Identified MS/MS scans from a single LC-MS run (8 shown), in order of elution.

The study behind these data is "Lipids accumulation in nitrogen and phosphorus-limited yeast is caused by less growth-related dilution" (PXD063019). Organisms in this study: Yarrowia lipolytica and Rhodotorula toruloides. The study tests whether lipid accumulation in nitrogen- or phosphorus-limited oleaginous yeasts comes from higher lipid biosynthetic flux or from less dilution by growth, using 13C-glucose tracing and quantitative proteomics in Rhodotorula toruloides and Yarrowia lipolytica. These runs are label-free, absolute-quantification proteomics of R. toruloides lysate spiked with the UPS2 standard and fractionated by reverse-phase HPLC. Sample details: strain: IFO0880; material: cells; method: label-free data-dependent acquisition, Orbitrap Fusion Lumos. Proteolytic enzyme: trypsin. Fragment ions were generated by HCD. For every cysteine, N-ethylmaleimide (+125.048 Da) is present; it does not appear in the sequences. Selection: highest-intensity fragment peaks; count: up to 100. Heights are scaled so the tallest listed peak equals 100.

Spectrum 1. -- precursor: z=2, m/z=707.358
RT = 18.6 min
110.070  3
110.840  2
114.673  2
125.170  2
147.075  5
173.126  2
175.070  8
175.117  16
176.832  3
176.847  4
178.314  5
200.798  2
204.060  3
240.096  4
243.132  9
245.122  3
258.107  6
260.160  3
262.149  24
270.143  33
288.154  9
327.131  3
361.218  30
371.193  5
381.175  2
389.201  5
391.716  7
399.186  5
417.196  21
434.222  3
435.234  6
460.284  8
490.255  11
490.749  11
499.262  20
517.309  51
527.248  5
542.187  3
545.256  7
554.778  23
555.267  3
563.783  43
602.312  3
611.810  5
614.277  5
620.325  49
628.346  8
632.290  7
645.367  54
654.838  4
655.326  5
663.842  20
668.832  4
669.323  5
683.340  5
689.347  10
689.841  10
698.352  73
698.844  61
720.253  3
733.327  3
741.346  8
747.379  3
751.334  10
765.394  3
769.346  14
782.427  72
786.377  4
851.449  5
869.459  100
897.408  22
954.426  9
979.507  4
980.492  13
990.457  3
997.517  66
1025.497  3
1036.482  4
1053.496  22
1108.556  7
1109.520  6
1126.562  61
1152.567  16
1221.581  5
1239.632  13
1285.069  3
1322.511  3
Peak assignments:
  175.117 y1 +R
  262.149 y2 +S
  361.218 y3 +V
  460.284 y4 +V
  517.309 y5 +G
  645.367 y6 +Q
  782.427 y7 +H
  391.716 y7^2+
  869.459 y8 +S
  435.234 y8^2+
  997.517 y9 +Q
  499.262 y9^2+
  1126.562 y10 +E
  563.783 y10^2+
  1239.632 y11 +I
  620.325 y11^2+
  663.842 y12^2+ +S
  175.070 b2 +SS
  288.154 b3 +I
  417.196 b4 +E
  545.256 b5 +Q
  632.290 b6 +S
  769.346 b7 +H
  897.408 b8 +Q
  954.426 b9 +G
  1053.496 b10 +V
  527.248 b10^2+
  1152.567 b11 +V
  245.122 y2-17
  628.346 y6-17
  765.394 y7-17
  851.449 y8-18
  979.507 y9-18
  980.492 y9-17
  490.255 y9-18^2+
  490.749 y9-17^2+
  1108.556 y10-18
  1109.520 y10-17
  554.778 y10-18^2+
  555.267 y10-17^2+
  611.810 y11-17^2+
  654.838 y12-18^2+
  655.326 y12-17^2+
  270.143 b3-18
  399.186 b4-18
  614.277 b6-18
  751.334 b7-18
  1036.482 b10-17
  1221.581 b12-18
  147.075 a2
  260.160 a3
  389.201 a4
  741.346 a7
  1025.497 a10
  698.352 p-18^2+
  698.844 p-17^2+
  240.096 EQ-18 internal
  243.132 IE internal
  258.107 EQ internal
  371.193 IEQ internal
  110.070 H immonium
Match: SSIEQSHQGVVSR
Confidence: 99%
Explained intensity: 92% | Stretches of unproven order: none

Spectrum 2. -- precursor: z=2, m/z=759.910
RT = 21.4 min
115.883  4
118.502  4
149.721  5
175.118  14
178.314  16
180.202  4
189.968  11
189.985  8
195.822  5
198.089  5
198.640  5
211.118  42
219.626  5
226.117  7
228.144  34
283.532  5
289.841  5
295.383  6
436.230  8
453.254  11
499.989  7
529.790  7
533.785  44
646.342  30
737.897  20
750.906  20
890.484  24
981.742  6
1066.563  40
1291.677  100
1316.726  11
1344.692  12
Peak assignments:
  175.118 y1 +R
  1066.563 y12
  533.785 y12^2+
  1291.677 y15 +PGA
  646.342 y15^2+
  228.144 b2 +AR
  453.254 b5 +PGA
  890.484 b10
  529.790 b12^2+ +PA
  1344.692 b16
  211.118 b2-17
  436.230 b5-17
  750.906 p-18^2+
  226.117 PGA internal
Match: ARPGAPPTAAPAAGSAR
Confidence: 90%
Explained intensity: 75% | Stretches of unproven order: A1-R2, P3-A5, P6-A10, P11-A12, A13-A16

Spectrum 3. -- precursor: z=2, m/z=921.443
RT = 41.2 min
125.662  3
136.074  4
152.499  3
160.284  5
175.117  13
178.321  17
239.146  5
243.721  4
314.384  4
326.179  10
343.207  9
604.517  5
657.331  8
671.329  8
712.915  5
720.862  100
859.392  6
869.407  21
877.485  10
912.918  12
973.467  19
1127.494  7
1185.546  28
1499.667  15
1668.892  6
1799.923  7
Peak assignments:
  175.117 y1 +R
  343.207 y3 +PA
  973.467 y8
  1185.546 y10 +PD
  671.329 y11^2+ +R
  720.862 y12^2+ +V
  657.331 b6
  869.407 b8 +PD
  1127.494 b10 +EE
  1499.667 b13 +MLQ
  326.179 y3-17
  912.918 p-17^2+
Match: SAQDVRPDEEMLQPAR
Confidence: 90%
Explained intensity: 75% | Stretches of unproven order: S1-D4, P7-D8, M11-Q13, P14-A15

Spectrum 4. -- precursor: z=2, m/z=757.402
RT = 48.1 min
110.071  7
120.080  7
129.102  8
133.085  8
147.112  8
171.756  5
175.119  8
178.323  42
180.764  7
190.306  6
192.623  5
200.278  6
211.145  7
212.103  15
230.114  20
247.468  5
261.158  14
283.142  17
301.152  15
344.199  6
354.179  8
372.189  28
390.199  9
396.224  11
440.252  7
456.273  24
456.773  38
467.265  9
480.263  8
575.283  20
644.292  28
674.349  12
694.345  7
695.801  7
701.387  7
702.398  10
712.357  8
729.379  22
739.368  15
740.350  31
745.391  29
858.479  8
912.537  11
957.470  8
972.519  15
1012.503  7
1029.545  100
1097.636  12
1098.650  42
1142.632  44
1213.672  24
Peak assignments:
  147.112 y1 +K
  261.158 y2 +N
  390.199 y3 +E
  575.283 y5 +NA
  674.349 y6 +V
  745.391 y7 +A
  858.479 y8 +L
  972.519 y9 +N
  1029.545 y10 +G
  1142.632 y11 +L
  1213.672 y12 +A
  230.114 b3 +AAS
  301.152 b4 +A
  372.189 b5 +A
  129.102 y1-18
  1012.503 y10-17
  212.103 b3-18
  283.142 b4-18
  354.179 b5-18
  467.265 b6-18
Match: AASAALGNLAVNAENK
Confidence: 99%
Explained intensity: 50% | Stretches of unproven order: A1-S3, N12-A13

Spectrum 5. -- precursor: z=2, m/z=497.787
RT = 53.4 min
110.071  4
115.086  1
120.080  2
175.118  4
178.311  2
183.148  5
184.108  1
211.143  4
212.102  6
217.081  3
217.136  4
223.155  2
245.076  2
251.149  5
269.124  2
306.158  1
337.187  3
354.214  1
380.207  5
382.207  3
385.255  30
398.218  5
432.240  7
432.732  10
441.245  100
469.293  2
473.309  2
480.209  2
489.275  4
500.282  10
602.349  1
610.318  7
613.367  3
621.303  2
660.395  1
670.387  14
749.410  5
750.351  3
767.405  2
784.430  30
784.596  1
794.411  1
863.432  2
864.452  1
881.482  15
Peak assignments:
  175.118 y1 +R
  385.255 y3 +PL
  500.282 y4 +D
  613.367 y5 +L
  670.387 y6 +G
  784.430 y7 +N
  881.482 y8 +P
  441.245 y8^2+
  211.143 b2 +IP
  382.207 b4 +NG
  610.318 b6 +LD
  767.405 y7-17
  864.452 y8-17
  432.240 y8-18^2+
  432.732 y8-17^2+
  183.148 a2
  354.214 a4
  489.275 p-17^2+
  184.108 PN-28 internal
  212.102 PN internal
  269.124 PNG internal
Match: IPNGLDPLR
Confidence: 99%
Explained intensity: 81% | Stretches of unproven order: P7-L8

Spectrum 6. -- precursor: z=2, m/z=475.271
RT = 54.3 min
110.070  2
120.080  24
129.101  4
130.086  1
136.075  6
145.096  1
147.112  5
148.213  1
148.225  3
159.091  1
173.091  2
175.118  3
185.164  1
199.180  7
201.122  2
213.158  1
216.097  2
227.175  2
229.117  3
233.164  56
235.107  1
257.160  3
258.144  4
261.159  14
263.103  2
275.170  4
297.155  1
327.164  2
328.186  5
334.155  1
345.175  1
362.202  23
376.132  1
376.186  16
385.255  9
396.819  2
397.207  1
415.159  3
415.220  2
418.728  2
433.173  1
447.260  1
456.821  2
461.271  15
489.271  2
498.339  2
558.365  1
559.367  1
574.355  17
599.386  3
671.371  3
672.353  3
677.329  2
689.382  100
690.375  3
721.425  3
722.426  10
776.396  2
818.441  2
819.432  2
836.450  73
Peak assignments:
  147.112 y1 +K
  275.170 y2 +Q
  362.202 y3 +S
  461.271 y4 +V
  574.355 y5 +L
  689.382 y6 +D
  836.450 y7 +F
  418.728 y7^2+
  261.159 b2 +IF
  376.186 b3 +D
  489.271 b4 +L
  129.101 y1-18
  130.086 y1-17
  257.160 y2-18
  258.144 y2-17
  345.175 y3-17
  671.371 y6-18
  672.353 y6-17
  818.441 y7-18
  233.164 a2
  185.164 LV-28 internal
  201.122 DL-28 internal
  213.158 LV internal
  216.097 SQ internal
  229.117 DL internal
  235.107 FD-28 internal
  263.103 FD internal
  328.186 DLV internal
  415.220 DLVS internal
  120.080 F immonium
Match: IFDLVSQK
Confidence: 99%
Explained intensity: 83% | Stretches of unproven order: none

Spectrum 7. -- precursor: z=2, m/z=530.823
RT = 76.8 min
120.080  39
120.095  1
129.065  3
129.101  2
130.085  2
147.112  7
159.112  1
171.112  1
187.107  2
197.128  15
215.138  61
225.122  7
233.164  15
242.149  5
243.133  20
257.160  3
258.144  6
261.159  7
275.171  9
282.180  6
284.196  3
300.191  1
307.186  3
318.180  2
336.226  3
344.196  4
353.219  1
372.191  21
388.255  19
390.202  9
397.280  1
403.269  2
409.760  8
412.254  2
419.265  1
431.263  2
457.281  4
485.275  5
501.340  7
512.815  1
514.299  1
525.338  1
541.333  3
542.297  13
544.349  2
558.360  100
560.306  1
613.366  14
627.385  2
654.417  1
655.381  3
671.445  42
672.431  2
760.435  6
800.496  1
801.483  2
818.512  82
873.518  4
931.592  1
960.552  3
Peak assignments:
  147.112 y1 +K
  275.171 y2 +Q
  388.255 y3 +L
  501.340 y4 +I
  558.360 y5 +G
  671.445 y6 +L
  336.226 y6^2+
  818.512 y7 +F
  409.760 y7^2+
  931.592 y8 +I
  243.133 b2 +EI
  390.202 b3 +F
  560.306 b5 +LG
  129.101 y1-18
  130.085 y1-17
  257.160 y2-18
  258.144 y2-17
  541.333 y5-17
  654.417 y6-17
  801.483 y7-17
  225.122 b2-18
  372.191 b3-18
  485.275 b4-18
  542.297 b5-18
  655.381 b6-18
  215.138 a2
  171.112 LG internal
  233.164 IF-28 internal
  242.149 LQ internal
  261.159 IF internal
  284.196 LGI internal
  318.180 FLG internal
  397.280 LGIL internal
  412.254 GILQ internal
  431.263 IFLG internal
  120.080 F immonium
Match: EIFLGILQK
Confidence: 99%
Explained intensity: 87% | Stretches of unproven order: none

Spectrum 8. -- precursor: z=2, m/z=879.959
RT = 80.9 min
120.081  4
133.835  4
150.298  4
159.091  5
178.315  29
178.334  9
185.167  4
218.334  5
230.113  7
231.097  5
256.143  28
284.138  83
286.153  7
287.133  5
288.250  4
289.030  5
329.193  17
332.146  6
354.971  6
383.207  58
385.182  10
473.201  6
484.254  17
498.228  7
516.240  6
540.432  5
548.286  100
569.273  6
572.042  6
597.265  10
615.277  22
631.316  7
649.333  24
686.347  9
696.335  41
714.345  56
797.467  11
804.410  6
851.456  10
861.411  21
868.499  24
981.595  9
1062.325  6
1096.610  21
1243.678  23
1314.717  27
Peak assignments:
  329.193 y3 +GPR
  797.467 y7
  868.499 y8 +A
  1096.610 y10 +DI
  1243.678 y11 +F
  1314.717 y12 +A
  230.113 b3 +SAA
  516.240 b6 +SQA
  498.228 b6-18
  287.133 ASQ internal
  120.081 F immonium
Match: SAASQAFDIAQQVIGPR
Confidence: 99%
Explained intensity: 19% | Stretches of unproven order: S1-A3, S4-Q5, D8-I9, Q11-I14, G15-R17